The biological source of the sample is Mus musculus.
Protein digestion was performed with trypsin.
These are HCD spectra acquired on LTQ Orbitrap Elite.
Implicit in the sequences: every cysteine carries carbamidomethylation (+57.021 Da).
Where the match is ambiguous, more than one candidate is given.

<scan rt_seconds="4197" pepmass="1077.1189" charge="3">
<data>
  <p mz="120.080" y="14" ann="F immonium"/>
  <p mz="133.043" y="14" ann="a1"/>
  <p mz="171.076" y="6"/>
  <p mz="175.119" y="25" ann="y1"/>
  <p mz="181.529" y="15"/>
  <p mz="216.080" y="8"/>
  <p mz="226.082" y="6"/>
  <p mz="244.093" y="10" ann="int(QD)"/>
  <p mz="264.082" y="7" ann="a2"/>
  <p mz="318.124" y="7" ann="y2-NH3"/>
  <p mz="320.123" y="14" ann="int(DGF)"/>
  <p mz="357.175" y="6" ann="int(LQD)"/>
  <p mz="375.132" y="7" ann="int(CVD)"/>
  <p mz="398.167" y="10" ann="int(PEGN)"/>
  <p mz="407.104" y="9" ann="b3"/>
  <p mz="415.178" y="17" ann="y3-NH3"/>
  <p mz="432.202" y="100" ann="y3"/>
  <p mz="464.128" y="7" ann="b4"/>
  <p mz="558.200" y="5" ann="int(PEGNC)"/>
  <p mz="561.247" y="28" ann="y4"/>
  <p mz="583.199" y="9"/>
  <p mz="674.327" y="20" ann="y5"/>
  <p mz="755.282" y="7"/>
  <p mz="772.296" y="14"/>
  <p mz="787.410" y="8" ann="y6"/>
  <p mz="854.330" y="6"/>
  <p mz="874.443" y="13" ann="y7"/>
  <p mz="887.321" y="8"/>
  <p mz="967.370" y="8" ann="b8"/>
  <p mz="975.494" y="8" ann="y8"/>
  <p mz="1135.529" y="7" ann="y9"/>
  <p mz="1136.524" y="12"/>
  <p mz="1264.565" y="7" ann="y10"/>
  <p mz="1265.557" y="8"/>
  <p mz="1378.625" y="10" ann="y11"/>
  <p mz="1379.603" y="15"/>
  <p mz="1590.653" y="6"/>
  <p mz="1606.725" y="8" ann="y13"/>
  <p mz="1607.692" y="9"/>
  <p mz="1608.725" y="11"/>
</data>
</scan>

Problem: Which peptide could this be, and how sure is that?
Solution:
1. CMDGFLQDPEGNCVDINECTSLLEPCR	near certain, 99%

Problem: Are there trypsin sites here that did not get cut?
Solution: No missed cleavages.

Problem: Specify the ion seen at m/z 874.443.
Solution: m/z 874.443 corresponds to y7, i.e. the last 7 residues (SLLEPCR), charge 1+.

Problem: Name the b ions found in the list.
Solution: b3, b4 and b8.